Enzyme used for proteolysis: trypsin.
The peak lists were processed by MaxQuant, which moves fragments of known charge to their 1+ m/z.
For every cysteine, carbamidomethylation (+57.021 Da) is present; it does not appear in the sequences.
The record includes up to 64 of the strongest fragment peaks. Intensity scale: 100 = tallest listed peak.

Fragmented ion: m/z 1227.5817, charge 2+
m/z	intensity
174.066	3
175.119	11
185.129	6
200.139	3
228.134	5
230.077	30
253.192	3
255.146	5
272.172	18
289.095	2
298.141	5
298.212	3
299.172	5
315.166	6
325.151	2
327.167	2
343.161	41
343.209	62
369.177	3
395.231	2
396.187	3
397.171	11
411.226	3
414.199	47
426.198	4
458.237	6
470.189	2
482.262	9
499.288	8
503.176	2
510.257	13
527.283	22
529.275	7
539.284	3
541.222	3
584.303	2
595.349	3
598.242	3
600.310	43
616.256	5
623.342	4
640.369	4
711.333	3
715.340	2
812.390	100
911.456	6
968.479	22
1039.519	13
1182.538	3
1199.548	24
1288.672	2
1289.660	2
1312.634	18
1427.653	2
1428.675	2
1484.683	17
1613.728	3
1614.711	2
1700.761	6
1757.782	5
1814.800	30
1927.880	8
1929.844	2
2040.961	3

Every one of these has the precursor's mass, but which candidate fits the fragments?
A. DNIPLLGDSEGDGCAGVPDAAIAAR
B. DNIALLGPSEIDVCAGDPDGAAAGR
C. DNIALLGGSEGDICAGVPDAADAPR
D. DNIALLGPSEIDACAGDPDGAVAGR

DNIALLGGSEGDICAGVPDAADAPR (C). How many b and y ions does each candidate match? 3 for A, 10 for B, 26 for C and 10 for D.

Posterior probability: 99%
Explained peaks: y1 = 175.119 | internal-IA = 185.129 | internal-NI-CO = 200.139 | internal-NI = 228.134 | b2 = 230.077 | y2-NH3 = 255.146 | y2 = 272.172 | internal-CAG = 289.095 | internal-IAL = 298.212 | internal-NIA = 299.172 | a3 = 315.166 | b3-H2O = 325.151 | b3 = 343.161 | y3 = 343.209 | internal-GVPD = 369.177 | b4-H2O = 396.187 | b4-NH3 = 397.171 | b4 = 414.199 | y4 = 458.237 | internal-PDAAD = 470.189 | a5 = 499.288 | b5-NH3 = 510.257 | b5 = 527.283 | y5 = 529.275 | internal-PDAADA = 541.222 | y6 = 600.310 | b6-NH3 = 623.342 | b6 = 640.369 | y7 = 715.340 | y8 = 812.390 | y9 = 911.456 | y10 = 968.479 | y11 = 1039.519 | y12 = 1199.548 | y13 = 1312.634 | y14 = 1427.653 | y15 = 1484.683 | y16 = 1613.728 | y17 = 1700.761 | y18 = 1757.782 | y19 = 1814.800 | y20 = 1927.880 | y21 = 2040.961